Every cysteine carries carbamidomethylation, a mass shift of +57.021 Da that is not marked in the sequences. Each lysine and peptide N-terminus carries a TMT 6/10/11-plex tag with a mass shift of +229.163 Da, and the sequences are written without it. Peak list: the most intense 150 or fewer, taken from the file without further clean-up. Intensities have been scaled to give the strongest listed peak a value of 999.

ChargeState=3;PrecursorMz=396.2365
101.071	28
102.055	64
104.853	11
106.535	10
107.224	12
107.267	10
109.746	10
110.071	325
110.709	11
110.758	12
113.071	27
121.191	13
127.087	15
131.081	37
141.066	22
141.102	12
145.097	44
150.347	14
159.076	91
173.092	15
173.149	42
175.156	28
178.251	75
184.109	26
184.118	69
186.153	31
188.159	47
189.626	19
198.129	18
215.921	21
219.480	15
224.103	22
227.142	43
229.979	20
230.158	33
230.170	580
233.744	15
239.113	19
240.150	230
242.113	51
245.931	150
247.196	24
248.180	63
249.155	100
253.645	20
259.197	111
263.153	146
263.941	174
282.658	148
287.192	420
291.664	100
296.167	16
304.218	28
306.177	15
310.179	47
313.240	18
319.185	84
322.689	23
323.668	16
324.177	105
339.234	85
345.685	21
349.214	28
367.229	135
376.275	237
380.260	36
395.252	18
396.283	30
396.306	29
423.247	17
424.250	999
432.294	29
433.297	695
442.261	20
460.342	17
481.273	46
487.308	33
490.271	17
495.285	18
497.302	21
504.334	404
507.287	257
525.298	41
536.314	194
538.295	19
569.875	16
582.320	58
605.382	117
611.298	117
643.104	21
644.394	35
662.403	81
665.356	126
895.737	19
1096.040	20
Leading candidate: GHTGTAGK
Estimated confidence: 99%
Competing matches: none found
PTMs: only the fixed ones
Calculated monoisotopic mass: 1185.6872 Da
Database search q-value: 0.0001
Source protein: Angiopoietin-1 (ANGPT1, Q15389)
Residues: 407-414
Organism: Homo sapiens
Assignments: 110.071 is imm H | 131.081 is int(TG-28) | 141.066 is int(TG-18) | 145.097 is int(TA-28) | 159.076 is int(TG) | 173.092 is int(TA) | 230.170 is tag ion | 239.113 is int(HT) | 259.197 is a(1) | 263.153 is b(3)^2 | 282.658 is b(4)-18^2 | 287.192 is b(1) | 291.664 is b(4)^2 | 376.275 is y(1) | 424.250 is b(2) | 433.297 is y(2) | 487.308 is y(3)-17 | 497.302 is a(3) | 504.334 is y(3) | 507.287 is b(3)-18 | 525.298 is b(3) | 582.320 is b(4) | 605.382 is y(4) | 644.394 is y(5)-18 | 662.403 is y(5) | 665.356 is b(5)-18

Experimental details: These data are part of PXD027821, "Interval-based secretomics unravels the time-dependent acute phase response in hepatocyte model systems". Biological source: Homo sapiens. Digestion of the proteins employed trypsin. The mass spectrometer used for acquisition was Q Exactive.